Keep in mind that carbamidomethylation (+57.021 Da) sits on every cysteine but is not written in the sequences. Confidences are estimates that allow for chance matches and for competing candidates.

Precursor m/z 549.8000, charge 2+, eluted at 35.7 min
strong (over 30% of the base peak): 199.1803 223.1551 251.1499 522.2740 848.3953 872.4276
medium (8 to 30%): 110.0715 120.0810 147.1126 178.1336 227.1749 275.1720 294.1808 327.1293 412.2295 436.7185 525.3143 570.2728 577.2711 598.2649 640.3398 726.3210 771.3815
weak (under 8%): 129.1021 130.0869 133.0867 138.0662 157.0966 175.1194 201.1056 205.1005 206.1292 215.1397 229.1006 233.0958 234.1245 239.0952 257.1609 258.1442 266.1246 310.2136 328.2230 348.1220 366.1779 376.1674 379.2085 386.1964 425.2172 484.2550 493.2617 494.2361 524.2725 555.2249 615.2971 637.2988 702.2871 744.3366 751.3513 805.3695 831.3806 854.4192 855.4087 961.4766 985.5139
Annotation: 147.1126 [y1 +K]; 275.1720 [y2 +Q]; 412.2295 [y3 +H]; 525.3143 [y4 +L]; 640.3398 [y5 +D]; 771.3815 [y6 +M]; 386.1964 [y6++]; 872.4276 [y7 +T]; 436.7185 [y7++]; 985.5139 [y8 +I]; 493.2617 [y8++]; 227.1749 [b2 +II]; 328.2230 [b3 +T]; 129.1021 [y1-H2O]; 130.0869 [y1-NH3]; 257.1609 [y2-H2O]; 258.1442 [y2-NH3]; 854.4192 [y7-H2O]; 855.4087 [y7-NH3]; 484.2550 [y8-H2O++]; 310.2136 [b3-H2O]; 199.1803 [a2]; 205.1005 [internal TM-CO]; 215.1397 [internal IT]; 223.1551 [internal LH-CO]; 233.0958 [internal TM]; 251.1499 [internal LH]; 266.1246 [internal HQ]; 348.1220 [internal TMD]; 366.1779 [internal DLH]; 379.2085 [internal LHQ]; 494.2361 [internal DLHQ]; 110.0715 [imm H]
Top candidate: IITMDLHQK
Confidence: 50%
Close rivals: LITMDLHQK [50%]

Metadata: The biological material was derived from Homo sapiens. Fragmentation = HCD.